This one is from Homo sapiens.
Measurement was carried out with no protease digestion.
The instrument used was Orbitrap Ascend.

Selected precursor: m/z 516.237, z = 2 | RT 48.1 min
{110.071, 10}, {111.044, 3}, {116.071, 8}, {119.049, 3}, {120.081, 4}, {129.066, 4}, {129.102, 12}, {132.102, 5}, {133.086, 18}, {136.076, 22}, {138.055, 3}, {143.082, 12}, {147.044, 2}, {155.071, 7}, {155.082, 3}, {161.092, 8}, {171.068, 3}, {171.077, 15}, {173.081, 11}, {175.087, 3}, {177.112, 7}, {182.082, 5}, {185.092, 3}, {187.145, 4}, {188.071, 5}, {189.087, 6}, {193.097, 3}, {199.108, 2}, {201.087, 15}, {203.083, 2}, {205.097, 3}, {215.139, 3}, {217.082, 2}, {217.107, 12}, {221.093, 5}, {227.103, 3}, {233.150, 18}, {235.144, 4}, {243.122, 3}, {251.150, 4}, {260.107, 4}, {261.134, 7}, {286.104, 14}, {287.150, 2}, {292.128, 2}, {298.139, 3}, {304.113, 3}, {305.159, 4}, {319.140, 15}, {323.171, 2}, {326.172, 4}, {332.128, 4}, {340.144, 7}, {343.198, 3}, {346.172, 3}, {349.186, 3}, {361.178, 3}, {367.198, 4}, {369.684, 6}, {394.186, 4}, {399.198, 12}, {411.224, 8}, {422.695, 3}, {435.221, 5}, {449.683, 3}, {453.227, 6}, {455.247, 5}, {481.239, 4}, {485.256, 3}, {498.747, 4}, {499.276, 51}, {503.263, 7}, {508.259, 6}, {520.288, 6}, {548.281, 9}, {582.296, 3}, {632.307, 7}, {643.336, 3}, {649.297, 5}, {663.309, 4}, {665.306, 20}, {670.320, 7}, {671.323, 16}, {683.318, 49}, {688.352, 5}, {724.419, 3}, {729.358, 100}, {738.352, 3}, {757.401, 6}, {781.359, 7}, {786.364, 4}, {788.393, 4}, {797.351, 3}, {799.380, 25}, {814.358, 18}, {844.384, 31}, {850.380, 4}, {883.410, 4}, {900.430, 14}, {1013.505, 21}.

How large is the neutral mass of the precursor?
1030.459 Da [(m/z − 1.00728) × 2].

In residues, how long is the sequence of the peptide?
9 residues.

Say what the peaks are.
y8+ at 900.430 | b2+ at 203.083 | b3+ at 340.144 | b4+ at 453.227 | b6+ at 683.318 | b7+ at 814.358 | y2-NH3+ at 201.087 | y3-NH3+ at 332.128 | b4-H2O+ at 435.221 | b6-H2O+ at 665.306 | a2+ at 175.087 | a7+ at 786.364 | imm(H) at 110.071

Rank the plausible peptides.
MAHLTEMQA
Confidence in the match: 99%

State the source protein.
Leupaxin (LPXN, O60711), residues 97 to 105.

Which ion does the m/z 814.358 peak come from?
That's b7+ at m/z 814.358, in other words the first 7 residues (MAHLTEM), charge 1+.

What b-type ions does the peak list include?
b2, b3, b4, b6 and b7.

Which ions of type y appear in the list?
y8.